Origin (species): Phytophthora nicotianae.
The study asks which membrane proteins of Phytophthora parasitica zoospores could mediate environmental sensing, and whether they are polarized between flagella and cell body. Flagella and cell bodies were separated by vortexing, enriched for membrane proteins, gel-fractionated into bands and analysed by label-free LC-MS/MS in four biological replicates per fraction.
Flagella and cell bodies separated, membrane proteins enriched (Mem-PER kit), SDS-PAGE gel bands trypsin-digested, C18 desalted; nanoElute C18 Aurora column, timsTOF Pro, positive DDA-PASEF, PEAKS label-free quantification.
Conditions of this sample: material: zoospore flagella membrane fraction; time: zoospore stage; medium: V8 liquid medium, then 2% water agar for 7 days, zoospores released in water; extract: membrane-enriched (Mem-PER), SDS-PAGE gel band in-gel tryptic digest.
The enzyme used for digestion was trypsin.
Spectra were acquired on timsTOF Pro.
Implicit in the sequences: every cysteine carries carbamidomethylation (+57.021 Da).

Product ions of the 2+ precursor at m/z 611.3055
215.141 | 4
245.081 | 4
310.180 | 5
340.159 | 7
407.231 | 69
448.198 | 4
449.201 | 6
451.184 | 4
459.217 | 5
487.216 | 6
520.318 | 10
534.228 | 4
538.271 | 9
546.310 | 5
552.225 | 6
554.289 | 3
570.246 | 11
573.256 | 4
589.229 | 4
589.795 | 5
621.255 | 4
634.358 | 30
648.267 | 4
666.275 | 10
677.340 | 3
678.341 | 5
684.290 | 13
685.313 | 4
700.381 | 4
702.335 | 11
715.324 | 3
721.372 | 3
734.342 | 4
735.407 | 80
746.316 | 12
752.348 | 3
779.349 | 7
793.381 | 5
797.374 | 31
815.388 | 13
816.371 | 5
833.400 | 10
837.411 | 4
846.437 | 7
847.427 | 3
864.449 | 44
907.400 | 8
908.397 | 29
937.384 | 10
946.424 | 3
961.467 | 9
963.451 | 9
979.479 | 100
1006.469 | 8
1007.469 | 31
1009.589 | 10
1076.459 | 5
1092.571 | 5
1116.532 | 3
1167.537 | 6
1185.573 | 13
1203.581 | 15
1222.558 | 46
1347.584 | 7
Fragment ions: 310.180 -> y2, 407.231 -> y3, 520.318 -> y4, 634.358 -> y5, 735.407 -> y6, 864.449 -> y7, 979.479 -> y8, 1092.571 -> y9, 815.388 -> b7, 846.437 -> y7-H2O, 847.427 -> y7-NH3, 961.467 -> y8-H2O, 538.271 -> y9-NH3++, 340.159 -> b3-H2O, 570.246 -> b5-H2O, 684.290 -> b6-H2O, 797.374 -> b7-H2O, 215.141 -> a2
Top candidate: ELDETNIPYK
Confidence in the match: almost certain
Formula: C54H84N12O20
Calculated mass: 1220.5925 Da
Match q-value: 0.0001
Measured neutral mass: 1220.596 Da